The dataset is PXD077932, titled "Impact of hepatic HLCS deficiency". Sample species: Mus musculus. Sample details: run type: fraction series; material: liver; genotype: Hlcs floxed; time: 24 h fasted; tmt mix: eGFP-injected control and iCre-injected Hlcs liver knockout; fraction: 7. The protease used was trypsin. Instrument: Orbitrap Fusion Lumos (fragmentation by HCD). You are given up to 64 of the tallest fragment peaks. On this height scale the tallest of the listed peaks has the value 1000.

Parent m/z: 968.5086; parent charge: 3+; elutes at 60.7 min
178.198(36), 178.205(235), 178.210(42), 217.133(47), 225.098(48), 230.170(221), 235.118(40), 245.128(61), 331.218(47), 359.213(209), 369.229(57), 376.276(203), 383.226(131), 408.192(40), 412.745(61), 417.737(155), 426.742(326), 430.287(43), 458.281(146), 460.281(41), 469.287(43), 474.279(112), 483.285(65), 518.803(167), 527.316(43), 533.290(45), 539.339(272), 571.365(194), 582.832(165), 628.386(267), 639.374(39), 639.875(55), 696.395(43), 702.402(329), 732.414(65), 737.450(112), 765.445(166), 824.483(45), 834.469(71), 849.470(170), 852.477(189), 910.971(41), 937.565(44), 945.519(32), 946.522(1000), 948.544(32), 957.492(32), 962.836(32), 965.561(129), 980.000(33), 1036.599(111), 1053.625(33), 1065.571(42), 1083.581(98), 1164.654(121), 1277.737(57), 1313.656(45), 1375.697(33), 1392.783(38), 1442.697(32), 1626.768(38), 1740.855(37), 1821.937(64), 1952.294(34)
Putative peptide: (+229.16)-EVLGHSIAQLNAENDHPFYYK(+229.16)
Reliability: very strong, 99%
Error: +0.7 ppm
Explained intensity: 84%
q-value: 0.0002
Organism: Mus musculus
Observed mass: 2902.504 Da
Residues the ladder does not order: A12-D15
Assigned peaks: 217.133 [internal-PF-CO] | 225.098 [internal-HS] | 230.170 [tag ion] | 235.118 [internal-HP] | 245.128 [internal-PF] | 331.218 [a1+] | 359.213 [b1+] | 376.276 [y1+] | 383.226 [b5++] | 408.192 [internal-PFY] | 417.737 [b6-H2O++] | 426.742 [b6++] | 430.287 [a2+] | 458.281 [b2+] | 474.279 [b7-H2O++] | 483.285 [b7++] | 518.803 [b8++] | 539.339 [y2+] | 571.365 [b3+] | 582.832 [b9++] | 628.386 [b4+] | 639.374 [b10++] | 639.875 [b10++ isotope] | 696.395 [b11++] | 702.402 [y3+] | 737.450 [a5+] | 765.445 [b5+] | 824.483 [a6+] | 834.469 [b6-H2O+] | 849.470 [y4+] | 852.477 [b6+] | 910.971 [b15++] | 937.565 [a7+] | 946.522 [y5+] | 962.836 [precursor-NH3+++] | 965.561 [b7+] | 1036.599 [b8+] | 1083.581 [y6+] | 1164.654 [b9+] | 1277.737 [b10+] | 1626.768 [y11+]